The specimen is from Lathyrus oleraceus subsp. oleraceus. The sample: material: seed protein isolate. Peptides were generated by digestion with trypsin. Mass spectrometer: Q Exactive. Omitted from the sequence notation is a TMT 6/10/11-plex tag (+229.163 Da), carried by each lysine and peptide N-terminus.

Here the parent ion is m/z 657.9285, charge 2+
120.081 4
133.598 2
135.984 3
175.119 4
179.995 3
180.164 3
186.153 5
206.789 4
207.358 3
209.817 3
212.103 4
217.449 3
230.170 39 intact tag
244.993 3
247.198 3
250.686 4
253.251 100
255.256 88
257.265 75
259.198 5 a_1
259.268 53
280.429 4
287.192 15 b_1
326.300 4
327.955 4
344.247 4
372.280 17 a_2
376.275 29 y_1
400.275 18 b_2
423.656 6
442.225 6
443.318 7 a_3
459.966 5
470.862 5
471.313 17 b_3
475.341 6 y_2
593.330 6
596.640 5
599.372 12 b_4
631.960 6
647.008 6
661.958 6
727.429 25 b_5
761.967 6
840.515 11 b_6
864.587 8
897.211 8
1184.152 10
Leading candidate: GLAQQLVK [99%]
Theoretical neutral mass: 1313.8437 Da | Error: -0.9 ppm | Intensity explained: 30% | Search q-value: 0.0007 | Protein's organism: Pisum sativum | Order not fixed by the main ion series: none